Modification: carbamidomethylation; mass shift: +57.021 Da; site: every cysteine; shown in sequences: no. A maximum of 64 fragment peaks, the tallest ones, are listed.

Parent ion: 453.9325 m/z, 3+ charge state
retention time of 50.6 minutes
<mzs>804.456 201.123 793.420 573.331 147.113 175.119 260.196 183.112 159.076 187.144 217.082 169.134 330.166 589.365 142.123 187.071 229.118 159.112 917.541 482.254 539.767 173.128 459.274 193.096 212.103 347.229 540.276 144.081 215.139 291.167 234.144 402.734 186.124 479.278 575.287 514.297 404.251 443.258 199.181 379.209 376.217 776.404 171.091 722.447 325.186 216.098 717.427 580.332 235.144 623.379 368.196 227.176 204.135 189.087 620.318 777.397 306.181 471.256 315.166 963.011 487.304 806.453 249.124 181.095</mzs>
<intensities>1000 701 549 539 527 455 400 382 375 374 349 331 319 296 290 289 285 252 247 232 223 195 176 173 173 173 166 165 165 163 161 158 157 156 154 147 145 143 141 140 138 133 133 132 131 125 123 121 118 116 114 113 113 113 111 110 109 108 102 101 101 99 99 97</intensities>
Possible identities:
1. LTDLISQGKISGK (confidence 0.99)
Mods: none
Elemental formula: C59H106N16O20
Monoisotopic mass: 1358.7769 Da
Residues the ladder does not order: L1-T2, G8-K9
Matched peaks: {"y1": 147.113, "y2-18": 186.124, "a2": 187.144, "y2": 204.135, "b2": 215.139, "y3": 291.167, "b3": 330.166, "y8^2": 402.734, "y4": 404.251, "y9^2": 459.274, "y11^2": 573.331, "y6": 589.365, "y7": 717.427, "y8": 804.456, "y9": 917.541}

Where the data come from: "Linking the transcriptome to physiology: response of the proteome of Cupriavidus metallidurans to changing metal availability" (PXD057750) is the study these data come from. organism=Cupriavidus metallidurans CH34. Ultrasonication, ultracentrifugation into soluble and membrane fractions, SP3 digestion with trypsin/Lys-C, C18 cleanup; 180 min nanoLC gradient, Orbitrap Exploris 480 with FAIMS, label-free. Recorded for this sample: medium: Tris-buffered mineral salt medium with sodium gluconate. The peptides come from proteins digested with trypsin. Instrument: Orbitrap Exploris 480; fragmentation: HCD.